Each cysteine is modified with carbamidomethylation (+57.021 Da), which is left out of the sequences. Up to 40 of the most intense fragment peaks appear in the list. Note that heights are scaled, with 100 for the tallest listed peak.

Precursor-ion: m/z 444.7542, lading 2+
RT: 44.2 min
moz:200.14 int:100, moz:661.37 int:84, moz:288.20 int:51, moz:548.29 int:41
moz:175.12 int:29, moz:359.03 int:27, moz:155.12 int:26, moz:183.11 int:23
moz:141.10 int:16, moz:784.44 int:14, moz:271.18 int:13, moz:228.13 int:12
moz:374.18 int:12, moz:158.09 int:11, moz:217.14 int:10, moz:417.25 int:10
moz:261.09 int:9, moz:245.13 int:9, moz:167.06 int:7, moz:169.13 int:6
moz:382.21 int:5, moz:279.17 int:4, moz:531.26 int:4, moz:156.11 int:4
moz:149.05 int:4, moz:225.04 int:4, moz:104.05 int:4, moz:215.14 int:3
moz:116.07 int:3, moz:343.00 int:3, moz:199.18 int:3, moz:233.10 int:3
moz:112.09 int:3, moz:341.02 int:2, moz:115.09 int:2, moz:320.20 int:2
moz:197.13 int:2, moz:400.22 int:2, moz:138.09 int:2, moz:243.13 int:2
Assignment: NIIMEIR
Confidence in the match: confident, 99%
Elemental formula: C38H69N11O11S
Calculated monoisotopic mass: 887.4899 Da
Error: +4.5 ppm
Intensity explained: 72%
Measured neutral mass: 887.494 Da
Fragment matches:
  104.05 imm(M)
  112.09 imm(R-NH3)
  158.09 y(1)-NH3
  175.12 y(1)
  200.14 a(2)
  215.14 internal-EI-CO
  217.14 internal-IM-CO
  228.13 b(2)
  233.10 internal-ME-CO
  243.13 internal-EI
  245.13 internal-IM
  261.09 internal-ME
  271.18 y(2)-NH3
  288.20 y(2)
  374.18 internal-IME
  400.22 y(3)-NH3
  417.25 y(3)
  531.26 y(4)-NH3
  548.29 y(4)
  661.37 y(5)

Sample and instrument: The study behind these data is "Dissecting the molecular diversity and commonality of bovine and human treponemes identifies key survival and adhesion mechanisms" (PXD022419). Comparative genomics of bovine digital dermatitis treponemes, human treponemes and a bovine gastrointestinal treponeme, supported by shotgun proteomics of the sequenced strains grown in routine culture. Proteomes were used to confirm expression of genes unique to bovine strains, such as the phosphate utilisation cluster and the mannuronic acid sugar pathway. Conditions of this sample: material: cell pellet. The peptides result from digestion with trypsin. MS used: Q Exactive.